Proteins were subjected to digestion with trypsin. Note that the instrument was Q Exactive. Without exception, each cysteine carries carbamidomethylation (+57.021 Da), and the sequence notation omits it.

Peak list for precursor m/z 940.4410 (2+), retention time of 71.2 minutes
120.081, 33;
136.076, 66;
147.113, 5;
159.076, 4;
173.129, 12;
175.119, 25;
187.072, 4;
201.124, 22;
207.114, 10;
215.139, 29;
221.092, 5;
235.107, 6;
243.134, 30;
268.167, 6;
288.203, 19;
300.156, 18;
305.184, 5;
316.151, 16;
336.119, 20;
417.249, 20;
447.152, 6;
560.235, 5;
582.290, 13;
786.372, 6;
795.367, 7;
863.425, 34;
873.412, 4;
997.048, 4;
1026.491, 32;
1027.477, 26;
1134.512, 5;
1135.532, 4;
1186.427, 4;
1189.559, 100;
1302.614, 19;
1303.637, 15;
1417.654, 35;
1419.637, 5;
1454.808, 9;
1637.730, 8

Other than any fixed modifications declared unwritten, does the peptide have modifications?
None to report.

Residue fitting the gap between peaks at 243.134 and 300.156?
The distance between the peaks is 57.022, which fits the residue mass of glycine (G), 57.021.

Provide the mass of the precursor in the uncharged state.
The expression (m/z − 1.00728) × 2 evaluates to 1878.867 Da.

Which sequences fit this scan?
1) LEGYDIYYSMLDEIR (0.99)

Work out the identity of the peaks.
136.08 immonium Y, 159.08 internal EG-CO, 175.12 y1, 187.07 internal EG, 215.14 a2, 221.09 internal GY, 243.13 b2, 288.20 y2, 300.16 b3, 336.12 internal GYD, 417.25 y3, 560.24 b5-H2O, 863.43 y7, 1026.49 y8, 1189.56 y9, 1417.65 y11, 1637.73 y13

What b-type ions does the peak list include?
b2 and b3.

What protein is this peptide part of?
Protein translocase subunit SecA (secA, S6A909, Treponema pedis), residues 817 to 831.